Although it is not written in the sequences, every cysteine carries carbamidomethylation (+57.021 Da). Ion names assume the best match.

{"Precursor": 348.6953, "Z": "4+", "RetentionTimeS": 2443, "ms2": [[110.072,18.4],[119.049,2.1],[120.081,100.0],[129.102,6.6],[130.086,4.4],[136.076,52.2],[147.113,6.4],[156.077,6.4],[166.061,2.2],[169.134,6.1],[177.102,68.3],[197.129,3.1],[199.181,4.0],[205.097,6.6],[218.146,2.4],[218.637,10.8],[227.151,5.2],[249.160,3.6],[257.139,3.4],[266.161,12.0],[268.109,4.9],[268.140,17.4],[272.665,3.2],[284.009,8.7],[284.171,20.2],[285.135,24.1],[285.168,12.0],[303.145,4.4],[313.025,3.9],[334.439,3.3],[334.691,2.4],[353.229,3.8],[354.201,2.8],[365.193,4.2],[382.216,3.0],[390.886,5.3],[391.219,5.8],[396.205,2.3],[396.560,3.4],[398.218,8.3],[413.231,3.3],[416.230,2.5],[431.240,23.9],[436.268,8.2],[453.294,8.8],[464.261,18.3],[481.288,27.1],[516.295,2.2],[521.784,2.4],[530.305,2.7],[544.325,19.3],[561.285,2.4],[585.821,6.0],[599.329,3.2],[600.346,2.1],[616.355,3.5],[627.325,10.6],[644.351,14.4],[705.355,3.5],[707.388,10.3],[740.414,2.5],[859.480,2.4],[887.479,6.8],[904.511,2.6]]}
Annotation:
147.113	y1+ +K
284.171	y2+ +H
431.240	y3+ +F
544.325	y4+ +L
272.665	y4++
707.388	y5+ +Y
354.201	y5++
530.305	y8++ +RPV
396.560	y9+++ +Q
334.439	y10++++ +F
205.097	b2+ +GF
129.102	y1-H2O+
130.086	y1-NH3+
266.161	y2-H2O+
413.231	y3-H2O+
585.821	y9-NH3++
177.102	a2+
169.134	PV-CO internal
197.129	PV internal
257.139	FH-CO internal
285.135	FH internal
285.168	QR internal
353.229	RPV internal
382.216	QRP internal
398.218	LFH internal
481.288	QRPV internal
516.295	RPVY internal
561.285	YLFH internal
110.072	imm(H)
120.081	imm(F)
136.076	imm(Y)
334.691	y10++++ 13C
Hits:
1. GFQRPVYLFHK (99%)
Mods: none | Formula: C68H98N18O14 | Precursor mass error: +0.8 ppm | Cleavages seen: 8 of 10 | Precursor neutral mass: 1390.752 Da | Order not fixed by the main ion series: R4-V6

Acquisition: Material from Homo sapiens was analysed. Proteins were subjected to digestion with trypsin. Peptides were fragmented with HCD.